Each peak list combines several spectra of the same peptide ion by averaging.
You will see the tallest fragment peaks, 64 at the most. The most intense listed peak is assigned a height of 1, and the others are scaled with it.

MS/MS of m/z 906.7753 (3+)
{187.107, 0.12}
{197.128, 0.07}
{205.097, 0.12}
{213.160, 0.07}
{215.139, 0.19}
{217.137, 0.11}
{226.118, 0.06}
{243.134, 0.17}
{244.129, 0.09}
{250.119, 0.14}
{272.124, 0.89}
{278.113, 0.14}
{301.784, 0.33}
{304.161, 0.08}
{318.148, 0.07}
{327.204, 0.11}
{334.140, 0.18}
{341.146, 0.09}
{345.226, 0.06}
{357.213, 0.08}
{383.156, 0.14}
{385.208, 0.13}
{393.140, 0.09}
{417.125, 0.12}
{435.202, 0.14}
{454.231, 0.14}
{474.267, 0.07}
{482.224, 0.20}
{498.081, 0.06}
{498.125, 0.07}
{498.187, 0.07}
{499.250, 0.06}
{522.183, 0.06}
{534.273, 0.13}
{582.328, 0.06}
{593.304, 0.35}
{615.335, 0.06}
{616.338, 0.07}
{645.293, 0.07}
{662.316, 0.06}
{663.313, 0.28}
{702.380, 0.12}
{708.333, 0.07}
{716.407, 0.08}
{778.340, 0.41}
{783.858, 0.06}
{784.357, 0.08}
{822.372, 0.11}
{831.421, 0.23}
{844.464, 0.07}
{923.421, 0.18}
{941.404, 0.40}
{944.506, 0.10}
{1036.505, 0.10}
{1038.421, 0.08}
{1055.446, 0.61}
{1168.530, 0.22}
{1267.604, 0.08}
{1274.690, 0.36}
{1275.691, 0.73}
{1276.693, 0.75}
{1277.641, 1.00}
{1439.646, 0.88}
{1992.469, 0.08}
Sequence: M[Oxidation]QVGPKSEPIK[Crotonyl]GDVLNYDEVMER - 0.70; alternatively M[Oxidation]QVGPK[Crotonyl]SEPIKGDVLNYDEVMER - 0.30
The doubt is over which residue is modified.
Source protein: Formate acetyltransferase 1 (pflB, P09373)
Residues: 457-479
Explained peaks under the best match: 304.16 = y2 | 435.20 = y3 | 534.27 = y4 | 663.31 = y5 | 778.34 = y6 | 941.40 = y7 | 1055.45 = y8 | 1168.53 = y9 | 1267.60 = y10 | 1439.65 = y12 | 1038.42 = y8-NH3 | 272.12 = GDV internal | 327.20 = VLN internal | 385.21 = GDVL internal | 393.14 = NYD internal | 522.18 = NYDE internal

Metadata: Sample organism: Escherichia coli. The peptide ions were fragmented by HCD.